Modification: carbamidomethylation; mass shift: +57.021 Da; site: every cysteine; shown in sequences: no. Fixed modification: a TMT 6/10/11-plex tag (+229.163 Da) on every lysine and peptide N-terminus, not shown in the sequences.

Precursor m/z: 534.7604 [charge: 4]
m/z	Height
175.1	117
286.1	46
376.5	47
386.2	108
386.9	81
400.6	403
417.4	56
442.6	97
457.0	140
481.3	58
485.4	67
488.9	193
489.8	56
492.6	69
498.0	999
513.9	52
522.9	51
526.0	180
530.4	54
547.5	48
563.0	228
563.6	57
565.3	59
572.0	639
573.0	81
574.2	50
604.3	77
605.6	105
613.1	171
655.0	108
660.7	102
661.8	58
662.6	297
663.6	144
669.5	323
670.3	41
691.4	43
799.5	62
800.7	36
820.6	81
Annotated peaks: 175.1 y1, 417.4 y3, 498.0 y8++, 613.1 y10++, 669.5 y11++, 492.6 y12+++, 442.6 b2, 605.6 b3, 662.6 b4, 799.5 b5, 400.6 b5++, 457.0 b6++, 572.0 b8++, 488.9 y8-H2O++, 660.7 y11-H2O++, 563.0 b8-H2O++, 663.6 b4 isotope, 800.7 b5 isotope
Peptide matches:
* IVYGHLDDPANQEIER + a calcium ion in place of two protons (+37.947 Da) (site open)	0.90
Source protein: Aconitate hydratase, mitochondrial (Aco2, Q99KI0); Position in protein: 69-84; Taxon: Mus musculus; Neutral mass: 2135.012 Da

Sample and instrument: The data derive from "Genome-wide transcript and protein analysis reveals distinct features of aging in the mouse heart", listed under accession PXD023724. Source species: Mus musculus. Recorded for this sample: strain: Diversity Outbred; material: heart; mixed in run: 10 mice of ages 6, 12 and 18 months, both sexes. Protein digestion was performed with trypsin. Fragmentation was carried out by CID, with Orbitrap Fusion as the instrument. Expect fragment mass errors of up to 0.5 m/z.